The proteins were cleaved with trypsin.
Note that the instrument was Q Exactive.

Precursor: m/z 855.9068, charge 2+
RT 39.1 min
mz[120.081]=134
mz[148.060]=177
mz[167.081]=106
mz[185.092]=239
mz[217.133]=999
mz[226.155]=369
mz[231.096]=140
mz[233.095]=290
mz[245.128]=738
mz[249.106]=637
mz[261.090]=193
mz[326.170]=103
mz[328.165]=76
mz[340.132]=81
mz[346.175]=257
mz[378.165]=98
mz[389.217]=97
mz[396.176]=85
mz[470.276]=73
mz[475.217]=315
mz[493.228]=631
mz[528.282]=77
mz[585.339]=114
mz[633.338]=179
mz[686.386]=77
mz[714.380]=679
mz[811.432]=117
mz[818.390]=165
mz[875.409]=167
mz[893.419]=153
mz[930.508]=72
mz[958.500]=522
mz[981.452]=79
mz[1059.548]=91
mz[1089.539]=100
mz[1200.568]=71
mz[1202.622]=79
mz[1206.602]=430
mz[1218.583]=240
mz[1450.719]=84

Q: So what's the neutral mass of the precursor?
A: Neutral mass = 2 × (m/z − 1.00728) = 1709.799 Da.

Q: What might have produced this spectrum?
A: EMPFPKYPVEPFTE [confident]

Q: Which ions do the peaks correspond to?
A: 120.08 [immonium F], 148.06 [y1], 217.13 [internal PF-CO], 226.16 [internal PK], 231.10 [y2-H2O], 233.10 [a2], 245.13 [internal PF], 249.11 [y2], 261.09 [b2], 326.17 [internal PVE], 328.17 [internal PFT-H2O], 340.13 [b3-H2O], 346.18 [internal PFT], 378.17 [y3-H2O], 389.22 [internal PKY], 396.18 [y3], 470.28 [internal PFPK], 475.22 [y4-H2O], 493.23 [y4], 585.34 [internal PKYPV], 633.34 [internal PFPKY], 714.38 [internal PKYPVE], 818.39 [y7], 875.41 [b7-H2O], 893.42 [b7], 981.45 [y8], 1089.54 [b9], 1200.57 [b10-H2O], 1206.60 [y10], 1218.58 [b10], 1450.72 [y12]

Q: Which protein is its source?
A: Beta-casein (CSN2, P02666, Bos taurus), residues 123 to 136; it is shared, with other genes numbering 4.